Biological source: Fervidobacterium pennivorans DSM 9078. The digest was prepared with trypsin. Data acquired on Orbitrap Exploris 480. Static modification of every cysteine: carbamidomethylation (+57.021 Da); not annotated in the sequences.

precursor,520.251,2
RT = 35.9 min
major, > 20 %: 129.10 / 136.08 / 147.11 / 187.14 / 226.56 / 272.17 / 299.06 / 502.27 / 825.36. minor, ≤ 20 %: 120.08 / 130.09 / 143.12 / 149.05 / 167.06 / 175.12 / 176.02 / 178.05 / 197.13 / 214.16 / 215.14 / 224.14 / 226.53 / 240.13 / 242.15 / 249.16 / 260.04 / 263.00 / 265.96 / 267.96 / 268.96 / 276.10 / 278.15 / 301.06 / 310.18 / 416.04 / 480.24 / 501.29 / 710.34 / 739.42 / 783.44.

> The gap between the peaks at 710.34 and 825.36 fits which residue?
For a gap of 115.02, the match is aspartate (D), with residue mass 115.03.

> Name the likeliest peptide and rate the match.
TLDTEGFEK (confident, 99%)

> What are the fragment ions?
a2 (187.14); y1-H2O (129.10); y7 (825.36); y1 (147.11); immonium F (120.08); y1-NH3 (130.09); b2 (215.14); y4 (480.24); y6 (710.34); b2-H2O (197.13)

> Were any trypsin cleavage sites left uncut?
No site was missed.